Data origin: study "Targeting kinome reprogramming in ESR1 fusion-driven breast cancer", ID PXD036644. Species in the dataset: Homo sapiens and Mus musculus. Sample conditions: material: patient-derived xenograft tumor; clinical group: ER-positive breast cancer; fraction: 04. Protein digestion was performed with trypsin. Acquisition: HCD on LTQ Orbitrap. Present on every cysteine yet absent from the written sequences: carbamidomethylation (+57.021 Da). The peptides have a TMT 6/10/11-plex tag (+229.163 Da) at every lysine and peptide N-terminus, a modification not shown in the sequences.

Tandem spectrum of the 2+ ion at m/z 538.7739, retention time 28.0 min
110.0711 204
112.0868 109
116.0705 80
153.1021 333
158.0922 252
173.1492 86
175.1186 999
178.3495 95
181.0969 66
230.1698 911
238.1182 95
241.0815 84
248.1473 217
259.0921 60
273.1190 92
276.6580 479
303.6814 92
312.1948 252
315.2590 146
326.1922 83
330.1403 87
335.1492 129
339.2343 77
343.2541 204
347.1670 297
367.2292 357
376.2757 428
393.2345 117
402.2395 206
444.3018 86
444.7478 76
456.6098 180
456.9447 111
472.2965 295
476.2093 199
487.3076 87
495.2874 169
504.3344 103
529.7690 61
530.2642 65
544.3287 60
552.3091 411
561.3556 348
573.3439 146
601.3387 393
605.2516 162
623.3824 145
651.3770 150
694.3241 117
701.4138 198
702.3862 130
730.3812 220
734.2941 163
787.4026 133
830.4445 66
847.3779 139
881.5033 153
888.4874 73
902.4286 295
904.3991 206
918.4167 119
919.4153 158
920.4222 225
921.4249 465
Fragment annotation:
y1 +R	175.1186
y3 +GD	347.1670
y4 +E	476.2093
y5 +E	605.2516
y6 +E	734.2941
b1 +L	343.2541
b2 +E	472.2965
b3 +E	601.3387
b4 +E	730.3812
b5 +G	787.4026
b6 +D	902.4286
y1-NH3	158.0922
y2-NH3	273.1190
y3-NH3	330.1403
a1	315.2590
a2	444.3018
a3	573.3439
a4	702.3862
precursor-H2O^2+	529.7690
precursor-NH3^2+	530.2642
R-NH3 immonium	112.0868
whole tag	230.1698
Best hit: LEEEGDR
Confidence: 99%
Other candidates: none in contention
Formula: C41[13C]4H74N11[15N]O18; Theoretical neutral mass: 1075.5349 Da; Bonds covered: 6 of 6; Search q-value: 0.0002; Species: Homo sapiens